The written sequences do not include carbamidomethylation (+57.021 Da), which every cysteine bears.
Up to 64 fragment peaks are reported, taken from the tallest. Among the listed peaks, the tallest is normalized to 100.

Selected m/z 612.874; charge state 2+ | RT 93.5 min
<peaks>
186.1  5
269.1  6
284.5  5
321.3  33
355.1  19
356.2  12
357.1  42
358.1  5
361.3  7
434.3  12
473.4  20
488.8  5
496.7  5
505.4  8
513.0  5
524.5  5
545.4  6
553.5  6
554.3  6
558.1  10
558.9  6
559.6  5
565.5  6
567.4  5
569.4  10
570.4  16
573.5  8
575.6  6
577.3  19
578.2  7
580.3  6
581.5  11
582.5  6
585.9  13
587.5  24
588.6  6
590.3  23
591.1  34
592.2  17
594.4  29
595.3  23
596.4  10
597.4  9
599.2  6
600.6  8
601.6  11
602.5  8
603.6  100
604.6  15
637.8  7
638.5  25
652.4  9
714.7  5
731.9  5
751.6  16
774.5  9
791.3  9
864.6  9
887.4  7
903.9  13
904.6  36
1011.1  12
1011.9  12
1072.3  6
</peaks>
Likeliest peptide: NVFLLGFIPAK(+6)
Certainty: 99%
Modified residues: a heavy SILAC label on K11; Elemental formula: C55[13C]6H95N13O13; Share of listed intensity explained: 37%; Bonds covered: 6 of 10; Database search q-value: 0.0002; Species: Mus musculus
Labelled peaks:
y3 321.3
b3 361.3
y4 434.3
b5-H2O 569.4
b5-NH3 570.4
y5 581.5
b5 587.5
b5+i 588.6
precursor-H2O^2 603.6
y6 638.5
y7 751.6
b7-NH3 774.5
y8 864.6
b8 904.6

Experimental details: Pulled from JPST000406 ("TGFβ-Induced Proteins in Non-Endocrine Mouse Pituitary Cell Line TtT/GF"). The sample derives from Mus musculus. Proteins were subjected to digestion with trypsin. Spectrometer: LTQ Orbitrap. Fragments were measured at unit resolution, so match them within 0.5 m/z.